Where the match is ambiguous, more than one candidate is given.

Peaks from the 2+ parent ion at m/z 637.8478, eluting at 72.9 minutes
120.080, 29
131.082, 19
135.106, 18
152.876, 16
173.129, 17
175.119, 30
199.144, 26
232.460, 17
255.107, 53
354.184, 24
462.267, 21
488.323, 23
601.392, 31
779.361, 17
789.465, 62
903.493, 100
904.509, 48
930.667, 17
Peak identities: {"y1 +R": 175.119, "y4 +SLL": 488.323, "y5 +I": 601.392, "y7 +GM": 789.465, "y8 +N": 903.493, "b4-H2O": 255.107, "b5-H2O": 354.184}
Best candidate: GGGTVNGMISLLR
Match confidence: very likely, 90%
Other possibilities: none
Chemical formula: C53H95N17O17S | Error: -0.2 ppm | Matched intensity: 57% | Backbone bonds with an ion: 5 of 12 | Measured neutral mass: 1273.681 Da | Residues whose order the peaks leave open: G1-V5, G7-M8, S10-L12

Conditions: Sampled organism(s): Streptococcus pneumoniae TIGR4. Recorded for this sample: strain: TIGR4; material: purified 70S ribosome; extract: in-gel trypsin digest, three gel slices. Digestion enzyme: trypsin. Instrument used: Q Exactive HF.